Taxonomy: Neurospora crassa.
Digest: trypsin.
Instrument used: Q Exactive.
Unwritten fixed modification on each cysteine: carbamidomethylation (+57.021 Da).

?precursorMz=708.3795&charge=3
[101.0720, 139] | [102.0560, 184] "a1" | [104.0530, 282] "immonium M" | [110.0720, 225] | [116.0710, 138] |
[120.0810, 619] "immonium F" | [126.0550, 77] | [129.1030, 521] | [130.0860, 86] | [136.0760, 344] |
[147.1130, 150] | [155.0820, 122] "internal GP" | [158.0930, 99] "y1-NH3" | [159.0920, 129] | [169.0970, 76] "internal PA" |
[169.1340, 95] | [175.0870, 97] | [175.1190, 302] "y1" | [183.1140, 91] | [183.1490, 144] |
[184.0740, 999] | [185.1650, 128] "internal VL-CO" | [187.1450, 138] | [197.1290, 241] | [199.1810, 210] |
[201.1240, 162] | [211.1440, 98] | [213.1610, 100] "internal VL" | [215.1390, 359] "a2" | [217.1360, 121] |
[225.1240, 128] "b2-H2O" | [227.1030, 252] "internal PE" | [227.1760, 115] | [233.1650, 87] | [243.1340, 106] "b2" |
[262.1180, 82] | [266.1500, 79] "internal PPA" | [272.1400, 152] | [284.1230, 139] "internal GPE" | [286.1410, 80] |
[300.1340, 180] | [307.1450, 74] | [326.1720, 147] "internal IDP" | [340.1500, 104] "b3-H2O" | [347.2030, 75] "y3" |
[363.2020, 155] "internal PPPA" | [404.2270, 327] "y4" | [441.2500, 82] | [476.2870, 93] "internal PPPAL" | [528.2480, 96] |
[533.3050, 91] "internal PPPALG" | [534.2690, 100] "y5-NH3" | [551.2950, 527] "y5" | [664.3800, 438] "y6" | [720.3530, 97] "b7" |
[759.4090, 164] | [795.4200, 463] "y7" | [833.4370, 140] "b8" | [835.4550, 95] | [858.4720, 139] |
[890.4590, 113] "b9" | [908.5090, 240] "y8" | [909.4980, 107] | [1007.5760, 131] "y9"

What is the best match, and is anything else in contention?
EIDPPPALGPEVLMLFGTAR
Estimated confidence: 0.99

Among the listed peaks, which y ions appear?
y1, y3, y4, y5, y6, y7, y8 and y9.